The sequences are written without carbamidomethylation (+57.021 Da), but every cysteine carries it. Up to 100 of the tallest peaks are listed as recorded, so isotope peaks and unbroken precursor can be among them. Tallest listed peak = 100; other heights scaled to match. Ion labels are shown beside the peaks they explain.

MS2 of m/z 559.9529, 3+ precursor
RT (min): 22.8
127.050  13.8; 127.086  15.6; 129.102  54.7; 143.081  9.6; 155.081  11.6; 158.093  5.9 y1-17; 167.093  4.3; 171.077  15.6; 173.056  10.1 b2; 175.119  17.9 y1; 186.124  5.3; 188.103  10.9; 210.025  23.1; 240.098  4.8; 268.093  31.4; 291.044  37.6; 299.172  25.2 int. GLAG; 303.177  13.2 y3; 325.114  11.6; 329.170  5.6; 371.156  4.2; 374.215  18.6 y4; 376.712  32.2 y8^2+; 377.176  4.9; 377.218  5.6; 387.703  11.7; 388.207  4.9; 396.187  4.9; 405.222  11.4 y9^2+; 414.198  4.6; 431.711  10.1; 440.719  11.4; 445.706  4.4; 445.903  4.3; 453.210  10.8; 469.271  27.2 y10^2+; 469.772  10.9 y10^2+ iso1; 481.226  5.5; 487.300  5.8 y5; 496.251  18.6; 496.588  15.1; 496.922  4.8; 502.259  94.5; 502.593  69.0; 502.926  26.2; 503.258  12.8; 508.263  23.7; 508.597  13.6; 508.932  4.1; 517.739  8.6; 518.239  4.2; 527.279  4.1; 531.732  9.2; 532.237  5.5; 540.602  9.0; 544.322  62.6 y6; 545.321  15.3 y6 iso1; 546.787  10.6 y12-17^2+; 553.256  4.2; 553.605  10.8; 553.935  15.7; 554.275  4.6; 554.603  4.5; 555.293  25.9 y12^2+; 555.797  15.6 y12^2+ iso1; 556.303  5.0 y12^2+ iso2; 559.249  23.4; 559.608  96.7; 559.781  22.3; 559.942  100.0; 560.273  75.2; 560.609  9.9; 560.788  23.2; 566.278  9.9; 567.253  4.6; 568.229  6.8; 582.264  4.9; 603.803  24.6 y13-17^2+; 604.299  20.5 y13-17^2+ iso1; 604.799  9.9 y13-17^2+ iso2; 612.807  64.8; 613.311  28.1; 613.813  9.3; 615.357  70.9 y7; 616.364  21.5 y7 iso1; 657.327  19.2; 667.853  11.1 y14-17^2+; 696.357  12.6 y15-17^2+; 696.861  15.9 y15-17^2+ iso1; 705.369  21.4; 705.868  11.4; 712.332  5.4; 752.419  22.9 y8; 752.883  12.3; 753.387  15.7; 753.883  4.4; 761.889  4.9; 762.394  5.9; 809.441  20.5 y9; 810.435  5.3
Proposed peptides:
- GDPGKNGDKGHAGLAGAR: very high
Mods: none; Molecular formula: C68H112N26O24; Calculated monoisotopic mass: 1676.8343 Da; Mass error: +1.5 ppm; Cleavages seen: 11 of 17; Taxon: Homo sapiens; Neutral mass: 1676.837 Da

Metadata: Sample origin: Homo sapiens. The sample: material: lung tissue; clinical group: adjacent non-malignant lung tissue; method: nanoLC-MS/MS, Q Exactive Plus, data-dependent, label-free. For these spectra the fragmentation method was HCD.